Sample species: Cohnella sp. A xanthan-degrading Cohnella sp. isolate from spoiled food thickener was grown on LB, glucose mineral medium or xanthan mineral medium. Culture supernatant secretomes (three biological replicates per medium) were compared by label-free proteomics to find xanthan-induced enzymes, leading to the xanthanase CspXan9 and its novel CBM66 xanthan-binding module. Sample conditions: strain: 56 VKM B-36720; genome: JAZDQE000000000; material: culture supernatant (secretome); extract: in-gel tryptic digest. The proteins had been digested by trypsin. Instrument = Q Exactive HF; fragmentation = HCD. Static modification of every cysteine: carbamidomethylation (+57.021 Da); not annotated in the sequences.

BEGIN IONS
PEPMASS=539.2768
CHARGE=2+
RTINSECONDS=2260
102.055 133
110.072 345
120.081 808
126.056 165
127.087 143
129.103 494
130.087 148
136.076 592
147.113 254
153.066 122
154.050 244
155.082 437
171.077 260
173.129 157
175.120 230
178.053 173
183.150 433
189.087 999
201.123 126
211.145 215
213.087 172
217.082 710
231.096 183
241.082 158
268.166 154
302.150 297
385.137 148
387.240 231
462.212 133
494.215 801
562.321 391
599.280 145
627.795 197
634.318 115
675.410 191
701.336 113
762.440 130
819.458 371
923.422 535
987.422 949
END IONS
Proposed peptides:
  [Acetyl]-DTGSIGGSITK - medium
Precursor neutral mass: 1076.539 Da
Ion assignments:
- y(1)-H2O, 129.103
- y(1)-NH3, 130.087
- y(1), 147.113
- a(2), 231.096
- b(2)-H2O, 241.082
- b(4)-H2O, 385.137
- y(6), 562.321
- y(7), 675.410
- y(8), 762.440
- y(9), 819.458